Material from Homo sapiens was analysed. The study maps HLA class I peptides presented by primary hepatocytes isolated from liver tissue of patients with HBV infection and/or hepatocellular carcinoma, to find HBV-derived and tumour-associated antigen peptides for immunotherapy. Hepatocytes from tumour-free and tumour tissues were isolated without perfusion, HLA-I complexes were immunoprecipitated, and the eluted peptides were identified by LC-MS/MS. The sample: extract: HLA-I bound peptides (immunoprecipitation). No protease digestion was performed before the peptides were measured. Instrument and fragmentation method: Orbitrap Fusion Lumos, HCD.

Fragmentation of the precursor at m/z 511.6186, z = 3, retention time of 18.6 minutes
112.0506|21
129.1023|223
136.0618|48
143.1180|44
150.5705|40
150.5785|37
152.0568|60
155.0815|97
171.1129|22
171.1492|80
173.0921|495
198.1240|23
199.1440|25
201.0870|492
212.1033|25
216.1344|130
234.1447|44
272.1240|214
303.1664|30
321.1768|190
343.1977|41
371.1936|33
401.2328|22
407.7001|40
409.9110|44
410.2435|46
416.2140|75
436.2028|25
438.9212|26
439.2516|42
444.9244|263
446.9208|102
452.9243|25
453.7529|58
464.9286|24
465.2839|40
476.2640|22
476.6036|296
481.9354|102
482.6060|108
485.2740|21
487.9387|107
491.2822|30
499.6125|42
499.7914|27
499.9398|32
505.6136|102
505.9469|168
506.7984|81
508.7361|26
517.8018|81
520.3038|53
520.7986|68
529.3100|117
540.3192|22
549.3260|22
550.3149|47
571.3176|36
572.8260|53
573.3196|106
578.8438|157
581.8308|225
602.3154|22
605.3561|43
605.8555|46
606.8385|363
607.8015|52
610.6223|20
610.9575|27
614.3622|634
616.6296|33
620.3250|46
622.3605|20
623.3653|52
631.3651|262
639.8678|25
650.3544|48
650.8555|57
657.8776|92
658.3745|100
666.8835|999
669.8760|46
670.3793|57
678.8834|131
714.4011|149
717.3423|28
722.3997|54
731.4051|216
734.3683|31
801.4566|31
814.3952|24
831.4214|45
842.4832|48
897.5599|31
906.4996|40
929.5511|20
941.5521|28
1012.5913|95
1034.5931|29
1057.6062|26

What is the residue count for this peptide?
14 amino acid residues.

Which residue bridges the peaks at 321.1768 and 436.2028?
The peaks are 115.0260 apart, matching aspartate (D) with residue mass 115.0269.

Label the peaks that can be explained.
[(234.1447, "y2 +KS"), (321.1768, "y3 +S"), (436.2028, "y4 +D"), (906.4996, "y8"), (453.7529, "y8 2+"), (1034.5931, "y9 +K"), (517.8018, "y9 2+"), (581.8308, "y10 2+ +Q"), (631.3651, "y11 2+ +V"), (666.8835, "y12 2+ +A"), (444.9244, "y12 3+"), (731.4051, "y13 2+ +E"), (487.9387, "y13 3+"), (201.0870, "b2 +AE"), (272.1240, "b3 +A"), (371.1936, "b4 +V"), (499.7914, "b9 2+"), (549.3260, "b10 2+ +V"), (606.8385, "b11 2+ +D"), (650.3544, "b12 2+ +S"), (714.4011, "b13 2+ +K"), (216.1344, "y2-H2O"), (303.1664, "y3-H2O"), (801.4566, "y7-H2O"), (401.2328, "y7-H2O 2+"), (572.8260, "y10-H2O 2+"), (573.3196, "y10-NH3 2+"), (622.3605, "y11-H2O 2+"), (657.8776, "y12-H2O 2+"), (658.3745, "y12-NH3 2+"), (722.3997, "y13-H2O 2+"), (491.2822, "b9-NH3 2+"), (540.3192, "b10-H2O 2+"), (173.0921, "a2"), (343.1977, "a4"), (505.6136, "precursor-H2O 3+"), (505.9469, "precursor-NH3 3+"), (143.1180, "int AV-CO"), (171.1129, "int AV"), (650.8555, "b12 2+ isotope")]

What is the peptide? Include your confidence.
{"AEAVQKSRKVDSKS": "99%"}